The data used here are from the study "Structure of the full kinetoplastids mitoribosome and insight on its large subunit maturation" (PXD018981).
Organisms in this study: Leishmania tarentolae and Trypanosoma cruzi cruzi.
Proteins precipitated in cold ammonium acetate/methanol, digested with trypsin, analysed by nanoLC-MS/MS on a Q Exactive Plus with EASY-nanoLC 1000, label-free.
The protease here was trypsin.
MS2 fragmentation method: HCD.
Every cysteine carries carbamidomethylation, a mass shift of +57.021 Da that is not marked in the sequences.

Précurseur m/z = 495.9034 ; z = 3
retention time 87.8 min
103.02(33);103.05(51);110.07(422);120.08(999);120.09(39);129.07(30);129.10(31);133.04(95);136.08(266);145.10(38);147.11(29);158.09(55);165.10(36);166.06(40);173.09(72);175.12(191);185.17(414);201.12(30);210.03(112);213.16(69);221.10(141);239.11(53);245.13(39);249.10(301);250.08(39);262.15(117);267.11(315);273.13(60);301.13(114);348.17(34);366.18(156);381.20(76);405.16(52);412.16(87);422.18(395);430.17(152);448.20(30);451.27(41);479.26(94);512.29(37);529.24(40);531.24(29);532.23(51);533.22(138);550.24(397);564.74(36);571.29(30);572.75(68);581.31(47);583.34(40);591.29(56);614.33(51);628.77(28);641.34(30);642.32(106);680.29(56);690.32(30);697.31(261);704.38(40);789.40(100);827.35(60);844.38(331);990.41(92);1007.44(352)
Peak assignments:
  120.08 imm. F
  110.07 imm. H
  185.17 a2
  550.24 y4
  422.18 y3
  1007.44 y7
  844.38 y6
  267.11 y4-NH3 2+
  136.08 imm. Y
  697.31 y5
  175.12 y1
  366.18 int(VEH)
  430.17 int(EHY)
  533.22 y4-NH3
  262.15 y2
  301.13 int(HY)
  789.40 b6
  133.04 imm. C(cam)
  479.26 b4
  990.41 y7-NH3
  412.16 int(EHY-H2O)
  213.16 b2
  572.75 y8 2+
  827.35 y6-NH3
  273.13 int(HY-CO)
  680.29 y5-NH3
  158.09 y1-NH3
  405.16 y3-NH3
  532.23 y4-H2O
  451.27 a4
  529.24 int(VEHY)
  245.13 y2-NH3
  348.17 int(VEH-H2O)
  448.20 int(HYF)
  628.77 y9-NH3 2+
Best match: LVEHYFFQCSR (prob. 0.99)
PTMs: only the fixed ones
Molecular formula: C68H96N18O18S
Mass error: +0.9 ppm
Explained intensity: 79%
Cleavages seen: 9 of 10
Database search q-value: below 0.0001
Protein: Superoxide dismutase, putative (LtaPh_3027600, A0A640KMR3)
Position in protein: 257-267
Taxon: Leishmania tarentolae